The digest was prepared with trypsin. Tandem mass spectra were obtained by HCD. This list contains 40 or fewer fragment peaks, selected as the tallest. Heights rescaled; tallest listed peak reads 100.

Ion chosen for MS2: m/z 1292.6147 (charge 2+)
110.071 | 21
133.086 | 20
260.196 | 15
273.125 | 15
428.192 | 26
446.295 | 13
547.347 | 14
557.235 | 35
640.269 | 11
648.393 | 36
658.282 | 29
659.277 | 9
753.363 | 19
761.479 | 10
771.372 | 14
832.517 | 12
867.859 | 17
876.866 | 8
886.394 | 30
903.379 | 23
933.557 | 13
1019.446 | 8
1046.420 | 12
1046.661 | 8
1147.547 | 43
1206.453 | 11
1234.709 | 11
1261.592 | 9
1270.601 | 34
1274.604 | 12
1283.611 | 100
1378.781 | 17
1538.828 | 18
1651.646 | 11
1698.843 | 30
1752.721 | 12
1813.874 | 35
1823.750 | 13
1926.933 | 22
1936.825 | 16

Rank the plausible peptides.
[+42.0106]-TFHETLDC[+57.0215]C[+57.0215]GSSTLTALTTSVLK
Match confidence: high, 99%

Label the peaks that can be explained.
1283.611 → p-H2O++
1147.547 → y21++
648.393 → y6
1813.874 → y17
557.235 → b4
1698.843 → y16
886.394 → b7
658.282 → b5
428.192 → b3
903.379 → b16-H2O++
1926.933 → y18
110.071 → immonium H
753.363 → b6-H2O
1538.828 → y15
867.859 → b15-H2O++
1378.781 → y14
1936.825 → b17
260.196 → y2
273.125 → b2-H2O
547.347 → y5
771.372 → b6
1823.750 → b16
933.557 → y9
446.295 → y4
832.517 → y8
1752.721 → b15
1046.420 → b8
1206.453 → b9
640.269 → b5-H2O
1651.646 → b14
1234.709 → y12
761.479 → y7
1019.446 → b18++
876.866 → b15++
1046.661 → y10

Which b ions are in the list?
b3, b4, b5, b6, b7, b8, b9, b14, b15, b16, b17 and b18.

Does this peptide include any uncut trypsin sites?
It has none.

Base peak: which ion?
Peak at m/z 1283.611, assigned p-H2O++: the whole peptide after loss of water.

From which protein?
CD81 antigen (CD81, P60033), residues 149 to 171.